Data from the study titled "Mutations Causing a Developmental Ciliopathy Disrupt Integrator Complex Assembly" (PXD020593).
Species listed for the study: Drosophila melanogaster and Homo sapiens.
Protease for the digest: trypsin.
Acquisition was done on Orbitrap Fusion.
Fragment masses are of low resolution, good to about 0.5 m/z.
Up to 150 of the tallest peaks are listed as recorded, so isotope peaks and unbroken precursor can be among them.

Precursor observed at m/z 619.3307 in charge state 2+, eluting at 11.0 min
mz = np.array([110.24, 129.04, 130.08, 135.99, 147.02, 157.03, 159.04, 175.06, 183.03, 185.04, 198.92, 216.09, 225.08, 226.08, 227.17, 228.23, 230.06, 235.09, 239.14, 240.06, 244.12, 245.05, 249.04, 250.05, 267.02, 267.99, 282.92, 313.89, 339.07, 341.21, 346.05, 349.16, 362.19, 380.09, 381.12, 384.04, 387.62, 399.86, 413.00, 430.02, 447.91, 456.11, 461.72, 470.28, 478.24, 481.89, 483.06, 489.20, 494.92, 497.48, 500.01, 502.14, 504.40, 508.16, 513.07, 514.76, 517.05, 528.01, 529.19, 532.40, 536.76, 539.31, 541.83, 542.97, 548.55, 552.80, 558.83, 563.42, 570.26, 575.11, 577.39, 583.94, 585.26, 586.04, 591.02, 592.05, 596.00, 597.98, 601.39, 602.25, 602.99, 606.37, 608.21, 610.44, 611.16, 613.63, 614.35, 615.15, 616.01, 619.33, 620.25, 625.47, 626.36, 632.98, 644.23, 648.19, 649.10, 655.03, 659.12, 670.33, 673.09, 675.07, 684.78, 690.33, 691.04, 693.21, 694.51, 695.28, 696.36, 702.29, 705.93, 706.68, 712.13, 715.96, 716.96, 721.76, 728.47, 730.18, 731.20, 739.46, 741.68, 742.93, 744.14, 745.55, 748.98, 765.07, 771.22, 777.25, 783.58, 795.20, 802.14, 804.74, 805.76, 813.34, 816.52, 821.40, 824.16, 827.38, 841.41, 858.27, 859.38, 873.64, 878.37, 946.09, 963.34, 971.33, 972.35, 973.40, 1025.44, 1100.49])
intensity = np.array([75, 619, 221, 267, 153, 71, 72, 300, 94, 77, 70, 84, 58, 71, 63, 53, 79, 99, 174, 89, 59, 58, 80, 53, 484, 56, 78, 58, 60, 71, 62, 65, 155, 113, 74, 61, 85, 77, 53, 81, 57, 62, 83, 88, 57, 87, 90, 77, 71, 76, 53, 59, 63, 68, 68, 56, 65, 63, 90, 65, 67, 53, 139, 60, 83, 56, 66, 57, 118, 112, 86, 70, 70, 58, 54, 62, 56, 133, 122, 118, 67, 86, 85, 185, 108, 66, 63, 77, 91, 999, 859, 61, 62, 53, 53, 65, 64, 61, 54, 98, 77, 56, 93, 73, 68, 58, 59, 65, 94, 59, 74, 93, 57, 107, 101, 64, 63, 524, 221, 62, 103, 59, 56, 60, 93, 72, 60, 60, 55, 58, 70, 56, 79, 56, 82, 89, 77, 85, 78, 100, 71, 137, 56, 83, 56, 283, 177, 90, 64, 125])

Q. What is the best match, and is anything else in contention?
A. HELKPETLDR
Match confidence: high, 99%

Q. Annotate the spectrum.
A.
* 730.18 = y6+
* 267.02 = b2+
* 175.06 = y1+
* 971.33 = y8+
* 731.20 = y6+ 13C
* 610.44 = p-H2O++
* 972.35 = y8+ 13C
* 1100.49 = y9+
* 380.09 = b3+
* 249.04 = b2-H2O+
* 157.03 = y1-H2O+
* 508.16 = b4+